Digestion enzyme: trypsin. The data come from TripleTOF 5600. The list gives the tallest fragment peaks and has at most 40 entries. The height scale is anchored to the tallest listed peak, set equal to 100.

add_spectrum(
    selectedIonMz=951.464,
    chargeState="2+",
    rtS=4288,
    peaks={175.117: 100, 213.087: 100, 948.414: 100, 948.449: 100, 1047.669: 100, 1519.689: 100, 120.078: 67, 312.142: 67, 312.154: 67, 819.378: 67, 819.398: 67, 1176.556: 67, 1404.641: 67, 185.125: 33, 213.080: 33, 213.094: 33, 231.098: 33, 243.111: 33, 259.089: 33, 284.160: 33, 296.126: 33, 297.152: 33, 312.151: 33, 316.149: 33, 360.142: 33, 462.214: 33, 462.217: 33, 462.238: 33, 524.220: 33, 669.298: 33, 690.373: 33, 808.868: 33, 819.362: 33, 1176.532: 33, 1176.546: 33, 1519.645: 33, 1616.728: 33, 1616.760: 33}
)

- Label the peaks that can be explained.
  y1 +R (175.117), y4 +ATD (462.238), y7 +ELD (819.378), y8 +E (948.414), y10 +EV (1176.532), y12 +VE (1404.641), y13 +D (1519.689), y14 +P (1616.728), y14++ (808.868), b2 +IA (185.125), int PDV (312.154)

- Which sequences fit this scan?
  IATPDVEEVEELDATDR
Estimated probability: 99%

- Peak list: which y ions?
  y1, y4, y7, y8, y10, y12, y13 and y14.

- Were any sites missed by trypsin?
  No site was missed.